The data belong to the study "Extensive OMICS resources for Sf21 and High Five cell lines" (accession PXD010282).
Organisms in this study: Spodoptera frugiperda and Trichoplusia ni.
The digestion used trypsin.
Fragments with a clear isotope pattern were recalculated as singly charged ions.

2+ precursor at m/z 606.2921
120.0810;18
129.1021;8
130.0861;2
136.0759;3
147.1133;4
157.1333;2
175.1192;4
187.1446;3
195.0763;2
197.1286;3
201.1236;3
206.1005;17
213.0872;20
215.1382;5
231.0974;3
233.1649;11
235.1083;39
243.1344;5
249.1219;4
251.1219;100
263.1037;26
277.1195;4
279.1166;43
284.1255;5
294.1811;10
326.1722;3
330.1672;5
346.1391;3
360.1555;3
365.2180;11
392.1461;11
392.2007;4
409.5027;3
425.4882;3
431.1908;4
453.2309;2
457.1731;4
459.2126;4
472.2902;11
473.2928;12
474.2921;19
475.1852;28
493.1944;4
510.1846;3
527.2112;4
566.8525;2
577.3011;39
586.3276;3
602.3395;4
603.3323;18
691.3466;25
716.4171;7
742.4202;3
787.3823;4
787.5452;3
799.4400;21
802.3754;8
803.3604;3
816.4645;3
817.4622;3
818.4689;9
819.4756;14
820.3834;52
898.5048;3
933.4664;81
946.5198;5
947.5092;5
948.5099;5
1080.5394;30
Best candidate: MFIENPDAFK
Match probability: 0.99
Elemental formula: C56H82N12O16S
Calculated mass: 1210.5692 Da
Error: +0.3 ppm
Intensity explained: 57%
Bonds covered: 8 of 9
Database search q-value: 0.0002
Protein match: RNA-binding protein 26 (LOC113498795, A0A7E5W360)
Measured neutral mass: 1210.570 Da
Ions assigned:
- 147.1133: y1
- 294.1811: y2
- 365.2180: y3
- 577.3011: y5
- 691.3466: y6
- 820.3834: y7
- 933.4664: y8
- 1080.5394: y9
- 279.1166: b2
- 392.2007: b3
- 129.1021: y1-H2O
- 130.0861: y1-NH3
- 802.3754: y7-H2O
- 803.3604: y7-NH3
- 251.1219: a2
- 213.0872: int. PD
- 215.1382: int. IE-CO
- 243.1344: int. IE
- 284.1255: int. PDA
- 431.1908: int. PDAF
- 120.0810: Imm-F